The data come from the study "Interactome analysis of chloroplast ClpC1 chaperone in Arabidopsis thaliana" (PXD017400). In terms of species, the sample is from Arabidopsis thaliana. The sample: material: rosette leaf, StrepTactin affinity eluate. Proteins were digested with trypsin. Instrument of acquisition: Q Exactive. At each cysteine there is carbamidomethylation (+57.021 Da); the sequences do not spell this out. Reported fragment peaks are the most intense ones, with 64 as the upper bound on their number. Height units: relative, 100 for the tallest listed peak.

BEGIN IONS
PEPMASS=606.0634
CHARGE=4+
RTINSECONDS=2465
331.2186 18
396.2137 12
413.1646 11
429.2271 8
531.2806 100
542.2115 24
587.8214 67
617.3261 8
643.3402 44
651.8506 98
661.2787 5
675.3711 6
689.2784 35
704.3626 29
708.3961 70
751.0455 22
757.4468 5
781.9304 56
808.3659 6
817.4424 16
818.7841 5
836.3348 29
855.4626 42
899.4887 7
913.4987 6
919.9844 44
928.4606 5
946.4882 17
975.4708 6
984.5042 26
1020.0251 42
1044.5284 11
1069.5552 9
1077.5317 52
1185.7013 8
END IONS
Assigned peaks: y2 at 331.2186 | y3-NH3 at 429.2271 | y8^2 at 531.2806 | int(PDAEE) at 542.2115 | y9^2 at 587.8214 | y10-NH3^2 at 643.3402 | y10^2 at 651.8506 | int(PDAEEF) at 689.2784 | y11^2 at 708.3961 | y18^3 at 751.0455 | y12^2 at 781.9304 | y6-H2O at 817.4424 | y13^2 at 855.4626 | y14^2 at 919.9844 | y7-H2O at 946.4882 | y15^2 at 984.5042 | y16^2 at 1020.0251 | y8-NH3 at 1044.5284 | y17^2 at 1077.5317
Shortlist:
1. GIPDAEEFFLQLPENFKDRR, probability 99%
Formula: C110H165N29O33; Theoretical neutral mass: 2420.2125 Da; Error: +5.0 ppm; Backbone bonds with an ion: 12 of 19; Residues the ladder does not order: G1-I2, P13-D18